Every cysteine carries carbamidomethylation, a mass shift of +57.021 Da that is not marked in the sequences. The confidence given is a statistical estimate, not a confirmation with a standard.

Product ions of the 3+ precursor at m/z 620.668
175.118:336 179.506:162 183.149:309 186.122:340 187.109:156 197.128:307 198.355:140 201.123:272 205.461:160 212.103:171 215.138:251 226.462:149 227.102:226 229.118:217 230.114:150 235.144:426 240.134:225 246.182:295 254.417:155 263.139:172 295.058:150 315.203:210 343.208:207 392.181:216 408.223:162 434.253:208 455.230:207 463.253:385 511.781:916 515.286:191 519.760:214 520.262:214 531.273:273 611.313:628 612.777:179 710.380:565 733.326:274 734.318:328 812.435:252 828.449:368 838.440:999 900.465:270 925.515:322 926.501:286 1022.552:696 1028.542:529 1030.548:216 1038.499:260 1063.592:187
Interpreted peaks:
838.440  b7
511.781  y10^2
1022.552  y10
611.313  b5
710.380  b6
463.253  y9^2
828.449  y8
531.273  y5
Assignment: ERPEVVQPPPLSPGETK
Est. probability: 90%
PTMs: none | Theoretical neutral mass: 1858.9789 Da | Share of listed intensity explained: 33% | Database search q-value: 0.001 | From protein: Flagellar P-ring protein (flgI, O67608) | Location: 283-299 | Taxon: Aquifex aeolicus | Neutral mass: 1858.982 Da

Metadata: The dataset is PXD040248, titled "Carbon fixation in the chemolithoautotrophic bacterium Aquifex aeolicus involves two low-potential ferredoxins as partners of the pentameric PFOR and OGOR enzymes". Sample: Aquifex aeolicus. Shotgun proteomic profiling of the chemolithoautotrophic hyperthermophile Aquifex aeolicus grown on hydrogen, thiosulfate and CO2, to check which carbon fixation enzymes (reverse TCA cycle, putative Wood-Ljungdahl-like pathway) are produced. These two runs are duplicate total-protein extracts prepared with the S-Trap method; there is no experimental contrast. Sample details: strain: VF5; material: cells; medium: SME mineral medium with thiosulfate under H2/CO2; time: late exponential phase; extract: total protein extract (5% SDS), S-Trap digestion. Enzymatic digestion was performed using trypsin. Recorded with HCD fragmentation (instrument: Q Exactive).